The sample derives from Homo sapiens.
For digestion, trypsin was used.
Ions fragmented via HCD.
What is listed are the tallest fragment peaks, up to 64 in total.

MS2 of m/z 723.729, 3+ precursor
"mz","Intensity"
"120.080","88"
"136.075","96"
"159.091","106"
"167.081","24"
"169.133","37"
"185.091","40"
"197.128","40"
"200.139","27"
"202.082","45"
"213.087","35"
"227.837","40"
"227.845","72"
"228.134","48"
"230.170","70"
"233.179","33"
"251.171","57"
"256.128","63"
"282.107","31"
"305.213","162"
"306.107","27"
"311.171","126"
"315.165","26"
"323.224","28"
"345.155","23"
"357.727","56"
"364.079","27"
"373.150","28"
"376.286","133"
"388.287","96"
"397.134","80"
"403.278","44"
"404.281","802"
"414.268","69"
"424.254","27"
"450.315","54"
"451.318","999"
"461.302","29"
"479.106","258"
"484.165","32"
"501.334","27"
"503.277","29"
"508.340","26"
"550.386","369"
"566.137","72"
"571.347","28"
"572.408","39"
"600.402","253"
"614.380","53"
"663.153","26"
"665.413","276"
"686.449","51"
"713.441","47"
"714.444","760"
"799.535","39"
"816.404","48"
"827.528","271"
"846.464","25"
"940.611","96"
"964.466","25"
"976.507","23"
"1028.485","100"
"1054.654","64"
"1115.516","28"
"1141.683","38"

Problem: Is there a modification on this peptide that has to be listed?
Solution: Yes. The peptide carries the following: a TMTpro tag on the N-terminus, trioxidation on C11 and a TMTpro tag on K14.

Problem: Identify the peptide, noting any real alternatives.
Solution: (tmtpro)-VPVNLLNSPDC(triox)DVK(tmtpro)
Match confidence: strong

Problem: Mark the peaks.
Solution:
int. SP-H2O 167.081
int. PV-CO 169.133
int. SP 185.091
int. PV 197.128
int. NL-CO 200.139
int. NS 202.082
int. PD 213.087
int. NL 228.134
whole tag 305.213
int. PVN 311.171
int. LNS 315.165
int. PDC(triox) 364.079
a1 376.286
b1 404.281
int. PVNL 424.254
y1 451.318
int. PDC(triox)D 479.106
b2 501.334
y2 550.386
a3 572.408
b3 600.402
y3 665.413
a4 686.449
b4 714.444
a5 799.535
y4 816.404
b5 827.528
b6 940.611
y6 1028.485
b7 1054.654
y7 1115.516
b8 1141.683

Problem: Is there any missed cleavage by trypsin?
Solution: No missed sites.